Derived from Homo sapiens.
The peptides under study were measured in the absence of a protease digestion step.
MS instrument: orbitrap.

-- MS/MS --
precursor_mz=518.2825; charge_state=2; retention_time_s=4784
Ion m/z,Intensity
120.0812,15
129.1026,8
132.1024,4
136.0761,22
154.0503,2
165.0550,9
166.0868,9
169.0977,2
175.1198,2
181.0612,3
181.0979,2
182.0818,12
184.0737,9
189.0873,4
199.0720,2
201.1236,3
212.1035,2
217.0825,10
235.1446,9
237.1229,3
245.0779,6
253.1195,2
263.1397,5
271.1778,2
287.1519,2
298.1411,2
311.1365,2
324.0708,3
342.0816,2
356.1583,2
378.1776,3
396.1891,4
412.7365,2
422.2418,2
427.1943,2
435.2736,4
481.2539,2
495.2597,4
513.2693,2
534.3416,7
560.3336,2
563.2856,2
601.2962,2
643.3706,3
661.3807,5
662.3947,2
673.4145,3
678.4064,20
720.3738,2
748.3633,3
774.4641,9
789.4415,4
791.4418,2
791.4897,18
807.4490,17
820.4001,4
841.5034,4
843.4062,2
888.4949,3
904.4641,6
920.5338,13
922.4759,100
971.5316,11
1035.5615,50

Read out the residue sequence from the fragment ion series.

Neutral precursor mass: 1034.550 Da, from m/z 518.2825 at charge 2+.

The y series goes from the C-terminus, and its starting value is water plus a proton (19.018):
y1 132.1024: +113.0846 = L/I
y3 435.2736: +303.1712 = a gap that could be F + R
y4 534.3416: +99.0680 = V
y6 791.4897: +257.1481 = a gap that could be E + K, or R + T
y7 920.5338: +129.0441 = E
From the final y ion to the whole peptide (MH+): 115.02 = D

For the b series, read from the N-terminus and start from a proton (1.007):
b2 245.0779: +244.0706 = a gap that could be D + E, or M(+15.99) + P
b 601.2962: +356.2183 = a stretch of undetermined residues
b 748.3633: +147.0671 = F
b 904.4641: +156.1008 = R
Difference between MH+ less water and the last b ion: 113.08 = L/I

Putting the steps together: DE[257.1481]VFRL. This is not a full sequence. L = Leu or Ile.

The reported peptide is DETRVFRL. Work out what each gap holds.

257.1481 = TR (calculated 257.149)
Its calculated mass is 1034.551 Da, and the precursor gives 1034.550.

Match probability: 0.99
Labelled peaks: immonium F = 120.0812, y1 = 132.1024, a2 = 217.0825, b2 = 245.0779, y2-NH3 = 271.1778, y3 = 435.2736, y4 = 534.3416, b5 = 601.2962, y5-NH3 = 673.4145, a6 = 720.3738, b6 = 748.3633, y6-NH3 = 774.4641, y6 = 791.4897, b7 = 904.4641, y7 = 920.5338, p = 1035.5615